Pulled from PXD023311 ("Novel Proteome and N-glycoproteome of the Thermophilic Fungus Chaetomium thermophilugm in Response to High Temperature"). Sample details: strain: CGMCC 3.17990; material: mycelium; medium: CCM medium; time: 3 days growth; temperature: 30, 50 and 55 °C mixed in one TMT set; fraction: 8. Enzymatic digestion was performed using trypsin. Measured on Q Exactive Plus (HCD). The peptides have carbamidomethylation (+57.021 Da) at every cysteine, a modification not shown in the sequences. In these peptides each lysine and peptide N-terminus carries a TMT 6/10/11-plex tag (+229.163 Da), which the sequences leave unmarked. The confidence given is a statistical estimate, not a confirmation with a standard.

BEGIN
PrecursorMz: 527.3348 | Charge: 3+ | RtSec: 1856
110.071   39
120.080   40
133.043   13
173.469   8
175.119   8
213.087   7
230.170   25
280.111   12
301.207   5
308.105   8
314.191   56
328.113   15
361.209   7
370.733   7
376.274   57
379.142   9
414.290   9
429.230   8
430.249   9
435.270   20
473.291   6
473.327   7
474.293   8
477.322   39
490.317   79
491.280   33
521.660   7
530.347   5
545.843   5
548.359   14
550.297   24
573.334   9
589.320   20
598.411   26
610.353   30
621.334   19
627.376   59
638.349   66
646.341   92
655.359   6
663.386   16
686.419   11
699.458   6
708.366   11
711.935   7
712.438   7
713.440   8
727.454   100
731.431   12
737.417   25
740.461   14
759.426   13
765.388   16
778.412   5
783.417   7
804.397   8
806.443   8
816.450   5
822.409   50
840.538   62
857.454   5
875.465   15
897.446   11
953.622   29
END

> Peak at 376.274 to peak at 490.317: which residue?
gap=114.043; residue=asparagine (N); residue mass=114.043

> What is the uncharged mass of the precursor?
Using (m/z − 1.00728) × 3, the mass is 1578.983 Da.

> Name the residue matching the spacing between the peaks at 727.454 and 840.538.
The two peaks differ by 113.084; this matches leucine or isoleucine (L/I), residue mass 113.084.

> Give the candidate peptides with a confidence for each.
ALIAELLHNK
Probability correct: 99%
Other possibilities: none

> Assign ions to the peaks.
727.454 is b5+; 490.317 is y2+; 840.538 is b6+; 627.376 is y3+; 376.274 is y1+; 314.191 is y3++; 110.071 is immonium H; 610.353 is y3-NH3+; 953.622 is b7+; 598.411 is b4+; 230.170 is cleaved tag; 740.461 is y4+; 414.290 is b2+; 521.660 is precursor-NH3+++; 370.733 is y4++; 699.458 is a5+; 473.291 is y2-NH3+; 545.843 is b8++; 301.207 is b1+
Probable second peptide in the scan: GFGFVCFANPDDATK [z=4] - 477.322 is y2+; 491.280 is b3+; 548.359 is y3+; 638.349 is b4+; 663.386 is y4+; 737.417 is b5+; 778.412 is y5+; 875.465 is y6+; 897.446 is b6+